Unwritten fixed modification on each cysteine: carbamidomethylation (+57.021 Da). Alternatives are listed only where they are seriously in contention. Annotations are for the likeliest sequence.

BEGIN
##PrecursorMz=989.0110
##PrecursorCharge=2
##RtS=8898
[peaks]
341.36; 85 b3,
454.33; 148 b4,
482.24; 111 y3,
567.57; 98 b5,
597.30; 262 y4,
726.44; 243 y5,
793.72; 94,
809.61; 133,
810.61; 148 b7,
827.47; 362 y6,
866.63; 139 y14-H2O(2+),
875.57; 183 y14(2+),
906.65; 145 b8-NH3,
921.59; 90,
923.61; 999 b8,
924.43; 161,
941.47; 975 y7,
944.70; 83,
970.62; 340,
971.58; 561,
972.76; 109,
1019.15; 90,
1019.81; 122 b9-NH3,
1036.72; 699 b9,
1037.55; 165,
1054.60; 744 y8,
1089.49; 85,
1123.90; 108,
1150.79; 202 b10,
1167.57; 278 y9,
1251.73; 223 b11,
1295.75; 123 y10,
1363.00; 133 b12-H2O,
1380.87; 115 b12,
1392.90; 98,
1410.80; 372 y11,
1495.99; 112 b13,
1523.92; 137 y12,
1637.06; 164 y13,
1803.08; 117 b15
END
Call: NILLIDQILNTEDCFR
Assignment confidence: 99%
Runners-up: none in contention
Chemical formula: C86H141N23O28S
Monoisotopic mass: 1976.0037 Da
Matched intensity: 78%
Backbone bonds with an ion: 13 of 15
From protein: Uncharacterized protein YobJ (yobJ, O34774)
Residues: 92-107
Observed mass: 1976.007 Da
Stretches of unproven order: N1-I2, C14-F15

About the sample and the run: Species sampled: Bacillus subtilis subsp. subtilis str. 168. Sample conditions: strain: 168 trp+; material: cells; extract: trypsin digest; method: LTQ Orbitrap Elite, CID. enzyme=trypsin. Fragmentation by CID. The fragment scans are low resolution (about ±0.5 m/z).